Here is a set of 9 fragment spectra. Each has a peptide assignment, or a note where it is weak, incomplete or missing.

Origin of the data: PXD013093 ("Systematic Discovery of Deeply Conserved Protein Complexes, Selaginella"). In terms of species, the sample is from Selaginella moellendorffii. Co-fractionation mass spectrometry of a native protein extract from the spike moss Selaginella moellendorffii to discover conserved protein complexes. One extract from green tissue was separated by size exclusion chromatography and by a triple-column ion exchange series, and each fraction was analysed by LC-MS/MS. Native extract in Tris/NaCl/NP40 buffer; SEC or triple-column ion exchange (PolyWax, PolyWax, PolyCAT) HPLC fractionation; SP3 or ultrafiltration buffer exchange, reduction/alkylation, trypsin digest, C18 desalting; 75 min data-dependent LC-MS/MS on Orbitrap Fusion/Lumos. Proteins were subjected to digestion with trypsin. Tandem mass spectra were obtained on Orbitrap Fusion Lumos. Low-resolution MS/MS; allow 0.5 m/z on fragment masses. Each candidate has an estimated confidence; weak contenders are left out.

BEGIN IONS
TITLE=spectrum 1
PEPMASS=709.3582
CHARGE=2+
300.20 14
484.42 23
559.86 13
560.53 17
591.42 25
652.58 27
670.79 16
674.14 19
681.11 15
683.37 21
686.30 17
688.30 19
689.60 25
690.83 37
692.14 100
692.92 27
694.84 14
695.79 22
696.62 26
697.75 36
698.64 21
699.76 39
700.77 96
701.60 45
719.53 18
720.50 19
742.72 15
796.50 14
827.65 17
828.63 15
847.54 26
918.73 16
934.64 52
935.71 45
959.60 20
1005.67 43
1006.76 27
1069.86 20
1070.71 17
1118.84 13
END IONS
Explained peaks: 300.20 = b3; 484.42 = b5; 559.86 = y10++; 591.42 = y5; 674.14 = y12++; 700.77 = parent-H2O++; 719.53 = y6; 827.65 = b8; 847.54 = y7; 934.64 = y8; 1005.67 = y9; 1006.76 = y9 13C; 1118.84 = y10
Matches:
- AEVLASQQNQSSR [99%]
Mods: none
Formula: C56H96N20O23

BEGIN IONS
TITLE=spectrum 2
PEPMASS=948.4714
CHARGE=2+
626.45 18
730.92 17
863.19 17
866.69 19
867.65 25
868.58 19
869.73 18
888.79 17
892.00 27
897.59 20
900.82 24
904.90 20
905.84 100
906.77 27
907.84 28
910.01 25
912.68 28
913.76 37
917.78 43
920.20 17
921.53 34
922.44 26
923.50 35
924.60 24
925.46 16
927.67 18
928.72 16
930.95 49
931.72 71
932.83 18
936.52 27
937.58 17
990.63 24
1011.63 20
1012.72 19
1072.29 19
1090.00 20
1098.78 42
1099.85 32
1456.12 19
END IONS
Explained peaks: 626.45 = y6; 867.65 = y9; 1011.63 = y11 or b11-H2O; 1098.78 = y12; 1099.85 = y12 13C
Matches:
- DGLGVENLSGSGAIASAYSK [60%]

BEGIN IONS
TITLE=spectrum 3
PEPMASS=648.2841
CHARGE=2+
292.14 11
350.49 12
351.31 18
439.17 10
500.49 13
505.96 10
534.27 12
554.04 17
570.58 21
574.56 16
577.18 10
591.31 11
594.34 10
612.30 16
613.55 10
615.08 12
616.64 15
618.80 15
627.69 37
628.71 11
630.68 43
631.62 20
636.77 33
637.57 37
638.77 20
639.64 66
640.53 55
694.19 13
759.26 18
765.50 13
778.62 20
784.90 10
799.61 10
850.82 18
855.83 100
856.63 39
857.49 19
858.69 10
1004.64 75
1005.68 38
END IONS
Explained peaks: 292.14 = b2; 439.17 = b3; 639.64 = parent-H2O++; 1004.64 = y8; 1005.68 = y8 13C
Matches:
- YQFDFADDFK [85%]
Mods: none
Formula: C62H78N12O19
Protein match: Clu domain-containing protein (SELMODRAFT_442673, D8RV76)

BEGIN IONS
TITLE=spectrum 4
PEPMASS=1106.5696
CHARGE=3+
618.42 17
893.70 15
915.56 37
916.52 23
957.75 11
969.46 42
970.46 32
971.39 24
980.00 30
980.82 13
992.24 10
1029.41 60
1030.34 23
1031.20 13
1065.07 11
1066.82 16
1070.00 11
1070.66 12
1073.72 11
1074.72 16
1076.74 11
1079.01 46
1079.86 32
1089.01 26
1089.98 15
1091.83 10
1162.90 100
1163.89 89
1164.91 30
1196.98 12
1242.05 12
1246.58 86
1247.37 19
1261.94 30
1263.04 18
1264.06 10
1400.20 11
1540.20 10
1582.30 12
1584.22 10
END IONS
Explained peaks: 618.42 = b6; 893.70 = y8; 915.56 = b9; 916.52 = b9 13C; 1029.41 = b21++; 1066.82 = y21++; 1070.66 = b11-NH3; 1079.01 = b22++; 1162.90 = y11; 1163.89 = y11 13C; 1261.94 = y12; 1263.04 = y12 13C
Matches:
- SM(+15.99)IAQAPTVGDVNGDGITDVVVPTASGNIYVLK [60%]

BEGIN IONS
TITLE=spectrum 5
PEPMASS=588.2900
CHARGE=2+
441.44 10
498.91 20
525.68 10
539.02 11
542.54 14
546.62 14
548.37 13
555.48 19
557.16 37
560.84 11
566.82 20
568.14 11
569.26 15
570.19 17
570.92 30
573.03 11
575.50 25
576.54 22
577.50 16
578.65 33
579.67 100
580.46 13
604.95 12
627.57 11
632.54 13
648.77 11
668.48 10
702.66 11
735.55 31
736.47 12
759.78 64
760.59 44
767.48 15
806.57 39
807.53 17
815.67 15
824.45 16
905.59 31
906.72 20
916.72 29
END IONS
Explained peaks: 441.44 = b5; 579.67 = parent-H2O++; 627.57 = b6; 735.55 = y6; 736.47 = y6 13C; 806.57 = y7; 807.53 = y7 13C; 905.59 = y8; 906.72 = y8 13C
Matches:
- GNVVAWETDGK [90%]
Mods: none
Formula: C51H78N14O18

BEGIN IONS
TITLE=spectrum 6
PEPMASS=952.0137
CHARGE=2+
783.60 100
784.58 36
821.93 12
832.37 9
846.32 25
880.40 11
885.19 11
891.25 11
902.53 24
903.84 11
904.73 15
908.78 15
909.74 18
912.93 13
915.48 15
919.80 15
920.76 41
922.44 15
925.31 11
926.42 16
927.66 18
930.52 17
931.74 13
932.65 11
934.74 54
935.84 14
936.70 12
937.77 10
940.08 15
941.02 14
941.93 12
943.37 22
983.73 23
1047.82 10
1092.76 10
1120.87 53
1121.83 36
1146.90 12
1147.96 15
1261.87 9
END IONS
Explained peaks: 783.60 = y7; 784.58 = y7 13C; 846.32 = y15++; 920.76 = y8; 943.37 = parent-H2O++; 983.73 = b9; 1120.87 = b10; 1121.83 = b10 13C; 1146.90 = y10; 1261.87 = y11
Matches:
- VLSNDIDLLHPPAELEK [90%]
Mods: none
Formula: C85H139N21O28
Protein match: 40S ribosomal protein S27 (SELMODRAFT_144596, D8QQW3)

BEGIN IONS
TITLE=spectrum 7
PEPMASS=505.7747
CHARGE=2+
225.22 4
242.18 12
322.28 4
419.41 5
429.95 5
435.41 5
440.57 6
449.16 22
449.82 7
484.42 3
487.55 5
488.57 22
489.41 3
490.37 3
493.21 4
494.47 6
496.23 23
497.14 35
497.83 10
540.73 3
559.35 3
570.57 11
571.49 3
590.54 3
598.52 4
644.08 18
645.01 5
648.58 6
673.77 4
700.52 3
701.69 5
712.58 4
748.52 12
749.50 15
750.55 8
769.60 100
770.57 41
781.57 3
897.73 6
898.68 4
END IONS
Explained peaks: 225.22 = b2-NH3; 242.18 = b2; 322.28 = y2; 435.41 = y3; 449.16 = y7++; 497.14 = parent-H2O++; 559.35 = b5-NH3; 598.52 = y4; 712.58 = y5; 769.60 = y6; 770.57 = y6 13C; 897.73 = y7; 898.68 = y7 13C
Matches:
- IQGNYIFR [99%]
Mods: none
Formula: C47H71N13O12
Protein match: Gamma carbonic anhydrase (SELMODRAFT_145865, D8RCC3)

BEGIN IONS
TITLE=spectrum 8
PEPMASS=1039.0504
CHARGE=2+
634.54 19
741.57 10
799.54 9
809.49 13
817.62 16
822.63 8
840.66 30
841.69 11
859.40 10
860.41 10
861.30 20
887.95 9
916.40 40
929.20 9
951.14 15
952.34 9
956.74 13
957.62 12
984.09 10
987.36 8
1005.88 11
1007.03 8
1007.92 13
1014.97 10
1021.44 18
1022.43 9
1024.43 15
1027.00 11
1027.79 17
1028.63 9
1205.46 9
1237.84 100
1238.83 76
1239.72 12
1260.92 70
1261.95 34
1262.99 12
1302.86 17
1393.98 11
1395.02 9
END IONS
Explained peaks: 634.54 = y6; 799.54 = b8-H2O; 817.62 = b8; 887.95 = y17++; 916.40 = y18++; 1027.79 = b10; 1028.63 = b10 13C; 1260.92 = y12; 1261.95 = y12 13C
Matches:
- FVGPSTDIPLSDLTPVAYGK [90%]
Mods: none
Formula: C96H149N21O30

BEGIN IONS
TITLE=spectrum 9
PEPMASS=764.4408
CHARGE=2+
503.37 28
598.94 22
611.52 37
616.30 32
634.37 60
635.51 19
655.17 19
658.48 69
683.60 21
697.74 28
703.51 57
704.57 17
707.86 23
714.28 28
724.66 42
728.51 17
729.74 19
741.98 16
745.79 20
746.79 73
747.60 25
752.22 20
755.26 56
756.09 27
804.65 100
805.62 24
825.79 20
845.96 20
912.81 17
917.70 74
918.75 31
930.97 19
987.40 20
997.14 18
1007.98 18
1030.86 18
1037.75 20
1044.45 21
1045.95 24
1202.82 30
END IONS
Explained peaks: 503.37 = y4; 611.52 = b6; 658.48 = y12++; 703.51 = y6; 704.57 = y6 13C; 724.66 = b7; 755.26 = parent-H2O++; 804.65 = y7; 805.62 = y7 13C; 825.79 = b8; 912.81 = b9; 917.70 = y8; 918.75 = y8 13C; 1030.86 = y9; 1202.82 = y11
Matches:
- LVLGDIITSINNQK [99%]
Mods: none
Formula: C67H118N18O22